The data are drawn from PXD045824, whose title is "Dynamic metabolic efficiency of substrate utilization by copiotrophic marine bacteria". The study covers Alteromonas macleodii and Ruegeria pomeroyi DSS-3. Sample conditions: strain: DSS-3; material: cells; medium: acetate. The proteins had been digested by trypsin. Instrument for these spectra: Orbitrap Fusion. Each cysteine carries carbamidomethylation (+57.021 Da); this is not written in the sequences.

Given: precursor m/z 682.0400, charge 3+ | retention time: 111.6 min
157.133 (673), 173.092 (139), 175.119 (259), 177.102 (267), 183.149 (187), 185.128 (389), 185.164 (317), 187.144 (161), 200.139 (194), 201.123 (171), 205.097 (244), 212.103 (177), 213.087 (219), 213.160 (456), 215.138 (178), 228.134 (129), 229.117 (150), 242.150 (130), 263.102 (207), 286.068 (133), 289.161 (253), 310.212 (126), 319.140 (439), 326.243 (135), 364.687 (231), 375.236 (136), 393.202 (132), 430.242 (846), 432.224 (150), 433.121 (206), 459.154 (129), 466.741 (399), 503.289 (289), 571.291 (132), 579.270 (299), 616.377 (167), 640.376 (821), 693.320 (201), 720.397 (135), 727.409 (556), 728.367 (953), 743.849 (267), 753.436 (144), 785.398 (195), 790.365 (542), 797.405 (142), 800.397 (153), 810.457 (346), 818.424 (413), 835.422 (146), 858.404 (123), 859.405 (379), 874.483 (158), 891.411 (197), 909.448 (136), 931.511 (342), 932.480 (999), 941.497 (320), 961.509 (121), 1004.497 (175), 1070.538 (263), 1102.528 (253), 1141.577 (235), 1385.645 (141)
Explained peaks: 430.242 (y4); 640.376 (y6); 727.409 (y7); 213.160 (b2); 185.164 (a2); 175.119 (y1); 874.483 (y8); 326.243 (b3); 242.150 (internal IAG); 961.509 (y9)
Candidate: VLIAGLATETNSFSPIPTGR
Estimated confidence: 90%
Formula: C91H150N24O29
Calculated monoisotopic mass: 2043.1001 Da
Precursor error: -0.9 ppm
Share of listed intensity explained: 21%
Cleavages seen: 8 of 19
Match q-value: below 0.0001
Protein: Microcystinase C (SPO1209, Q5LU49)
Residues: 3-22
Organism: Ruegeria pomeroyi
Measured neutral mass: 2043.098 Da
Order not shown by the fragments: V1-L2, A4-N11, P15-I16, P17-G19
Probable co-eluting peptide: ALFDLTDEAEMGHIQLSR (3+, m/z 682.67): 185.128 (b2); 375.236 (y3); 503.289 (y4); 616.377 (y5); 753.436 (y6); 810.457 (y7); 941.497 (y8); 1070.538 (y9); 1141.577 (y10); 1385.645 (y12)